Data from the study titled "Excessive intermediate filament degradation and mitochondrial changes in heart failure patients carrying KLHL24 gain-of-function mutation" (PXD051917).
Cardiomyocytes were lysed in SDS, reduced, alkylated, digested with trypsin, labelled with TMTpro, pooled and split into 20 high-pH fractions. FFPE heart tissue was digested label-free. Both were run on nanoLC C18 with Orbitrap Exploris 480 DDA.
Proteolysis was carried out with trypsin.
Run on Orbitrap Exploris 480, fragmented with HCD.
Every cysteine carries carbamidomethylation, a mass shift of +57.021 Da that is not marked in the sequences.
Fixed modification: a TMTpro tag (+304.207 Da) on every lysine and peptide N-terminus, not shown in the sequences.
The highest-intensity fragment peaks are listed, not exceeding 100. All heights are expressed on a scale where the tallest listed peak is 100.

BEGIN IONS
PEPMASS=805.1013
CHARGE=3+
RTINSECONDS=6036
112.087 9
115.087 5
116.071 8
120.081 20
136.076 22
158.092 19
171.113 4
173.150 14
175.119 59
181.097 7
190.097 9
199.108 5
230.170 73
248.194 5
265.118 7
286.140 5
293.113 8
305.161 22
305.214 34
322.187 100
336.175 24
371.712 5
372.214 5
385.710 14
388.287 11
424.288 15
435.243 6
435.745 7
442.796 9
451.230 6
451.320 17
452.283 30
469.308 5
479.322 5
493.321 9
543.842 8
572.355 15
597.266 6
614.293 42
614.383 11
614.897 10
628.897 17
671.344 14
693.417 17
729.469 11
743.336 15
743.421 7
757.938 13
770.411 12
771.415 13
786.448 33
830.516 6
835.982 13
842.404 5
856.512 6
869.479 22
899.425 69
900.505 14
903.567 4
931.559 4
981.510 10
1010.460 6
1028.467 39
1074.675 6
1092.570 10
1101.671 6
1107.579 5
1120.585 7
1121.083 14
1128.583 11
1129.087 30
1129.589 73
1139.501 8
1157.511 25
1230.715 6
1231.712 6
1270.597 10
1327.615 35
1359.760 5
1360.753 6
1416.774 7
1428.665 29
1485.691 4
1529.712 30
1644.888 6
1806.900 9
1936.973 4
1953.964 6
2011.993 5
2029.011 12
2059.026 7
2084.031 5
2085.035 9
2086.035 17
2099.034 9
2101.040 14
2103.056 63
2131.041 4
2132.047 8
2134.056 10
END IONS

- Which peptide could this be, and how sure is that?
  FKTTGLEEGVEYEFR
Conf.: 0.99

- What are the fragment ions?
  322.19 y2; 899.43 y7; 175.12 y1; 614.29 y4; 1028.47 y8; 1327.62 y11; 305.21 intact tag; 786.45 b9++; 1529.71 y13; 452.28 b1; 1428.67 y12; 1157.51 y9; 305.16 y2-NH3; 136.08 imm(Y); 120.08 imm(F); 158.09 y1-NH3; 693.42 b7++; 628.90 b6++; 743.34 y5; 572.36 b5++; 424.29 a1; 900.51 b11++; 757.94 b8++; 835.98 b10++; 1270.60 y10; 981.51 y14++; 442.80 b2++; 493.32 b3++; 112.09 imm(R-NH3); 293.11 internal EY; 543.84 b4++; 1139.50 y9-H2O; 265.12 internal EY-CO; 1010.46 y8-H2O; 451.23 y3; 597.27 y4-NH3; 842.40 y6; 286.14 internal EGV; 171.11 internal GL
Probable co-eluting peptide: HNDVVPTMAQGVLEYK/3 at m/z 803.78, with 451.32 y1; 614.38 y2; 671.34 b3; 743.42 y3; 770.41 b4; 856.51 y4; 869.48 b5